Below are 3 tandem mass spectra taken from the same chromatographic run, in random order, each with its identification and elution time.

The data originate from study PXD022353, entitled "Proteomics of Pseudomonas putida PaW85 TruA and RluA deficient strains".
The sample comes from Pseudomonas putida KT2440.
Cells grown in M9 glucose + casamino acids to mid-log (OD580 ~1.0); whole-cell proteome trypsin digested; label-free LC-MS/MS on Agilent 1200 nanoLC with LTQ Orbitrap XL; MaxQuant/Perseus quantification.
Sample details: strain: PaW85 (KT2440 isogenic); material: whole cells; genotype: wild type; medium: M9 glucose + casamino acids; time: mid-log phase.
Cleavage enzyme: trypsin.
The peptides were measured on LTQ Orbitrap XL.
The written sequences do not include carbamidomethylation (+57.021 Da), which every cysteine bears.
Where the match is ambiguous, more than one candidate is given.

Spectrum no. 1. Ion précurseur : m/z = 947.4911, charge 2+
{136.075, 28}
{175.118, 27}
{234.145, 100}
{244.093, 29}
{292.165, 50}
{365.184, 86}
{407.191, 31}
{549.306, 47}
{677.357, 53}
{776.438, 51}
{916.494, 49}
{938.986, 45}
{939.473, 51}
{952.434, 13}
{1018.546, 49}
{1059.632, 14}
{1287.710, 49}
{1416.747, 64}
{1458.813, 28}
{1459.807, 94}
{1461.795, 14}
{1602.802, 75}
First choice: YKDAENNLGLVQALMSK, 0.99
Peak labels:
136.08  immonium Y
234.15  y2
244.09  int EN
292.17  b2
365.18  y3
407.19  b3
549.31  y5
677.36  y6
776.44  y7
938.99  p-NH3++
1059.63  y10
1287.71  y12
1416.75  y13
1602.80  y15
RT: 184.7 min

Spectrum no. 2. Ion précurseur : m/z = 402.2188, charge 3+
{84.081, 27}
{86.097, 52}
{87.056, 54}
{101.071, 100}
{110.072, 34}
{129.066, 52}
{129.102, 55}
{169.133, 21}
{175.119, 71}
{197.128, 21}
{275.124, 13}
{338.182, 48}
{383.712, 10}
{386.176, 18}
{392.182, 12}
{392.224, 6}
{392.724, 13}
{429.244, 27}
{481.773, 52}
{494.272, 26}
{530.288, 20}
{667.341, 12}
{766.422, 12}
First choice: GANPVVHTPQGK, 0.99
Peak labels:
84.08  immonium K-NH3
87.06  immonium N
101.07  a2
110.07  immonium H
129.07  b2
129.10  y1-H2O
169.13  int PV-CO
197.13  int PV
338.18  b7++
383.71  y7++
429.24  y4
481.77  y9++
530.29  y5
667.34  y6
766.42  y7
RT: 37.6 min

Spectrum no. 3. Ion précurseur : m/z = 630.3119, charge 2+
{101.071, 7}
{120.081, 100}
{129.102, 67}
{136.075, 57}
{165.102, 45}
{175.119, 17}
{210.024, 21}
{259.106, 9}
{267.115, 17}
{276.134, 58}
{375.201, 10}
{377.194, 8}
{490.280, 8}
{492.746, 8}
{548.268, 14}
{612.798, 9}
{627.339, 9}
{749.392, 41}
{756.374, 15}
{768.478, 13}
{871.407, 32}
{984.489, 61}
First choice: FQLDEHLMAR, 0.99
Peak labels:
101.07  immonium Q
120.08  immonium F
175.12  y1
259.11  b2-NH3
276.13  b2
377.19  y3
490.28  y4
492.75  y8++
548.27  y9-NH3++
627.34  y5
756.37  y6
871.41  y7
984.49  y8
RT: 127.2 min